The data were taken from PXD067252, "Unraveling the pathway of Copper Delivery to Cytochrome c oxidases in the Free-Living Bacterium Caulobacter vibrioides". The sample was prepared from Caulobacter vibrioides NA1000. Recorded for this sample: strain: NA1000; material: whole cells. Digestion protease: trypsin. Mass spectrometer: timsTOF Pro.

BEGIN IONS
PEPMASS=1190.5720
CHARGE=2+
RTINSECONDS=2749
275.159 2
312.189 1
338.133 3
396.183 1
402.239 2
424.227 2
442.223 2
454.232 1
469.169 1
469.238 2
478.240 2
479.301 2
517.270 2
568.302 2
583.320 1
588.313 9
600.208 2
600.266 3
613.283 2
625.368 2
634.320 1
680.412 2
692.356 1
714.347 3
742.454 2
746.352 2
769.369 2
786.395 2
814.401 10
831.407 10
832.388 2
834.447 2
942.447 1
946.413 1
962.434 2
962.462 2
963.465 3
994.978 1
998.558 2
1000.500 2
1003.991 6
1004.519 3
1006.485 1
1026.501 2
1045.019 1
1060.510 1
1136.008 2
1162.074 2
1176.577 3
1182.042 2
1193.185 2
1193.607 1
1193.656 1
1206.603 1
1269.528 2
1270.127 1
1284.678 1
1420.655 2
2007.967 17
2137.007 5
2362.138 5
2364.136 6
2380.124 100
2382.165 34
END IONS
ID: MIEPELTGDFATLMGWADQVR
Confidence in the match: 90%
Molecular formula: C105H162N26O33S2
Calculated monoisotopic mass: 2379.1239 Da
Matched intensity: 51%
Cleavages seen: 9 of 20
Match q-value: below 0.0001
Order not fixed by the main ion series: M1-E3, P4-E5, L6-T7, G8-A11, T12-L13, G15-W16, Q19-R21
What each peak is: {"402.239": "y3", "517.270": "y4", "588.313": "y5", "600.266": "b5", "746.352": "y13-H2O++", "814.401": "b7", "831.407": "y7", "962.462": "y8", "963.465": "y8 isotope", "994.978": "y18-H2O++", "1003.991": "y18++", "1176.577": "y10", "1182.042": "prec-NH3++", "2380.124": "prec"}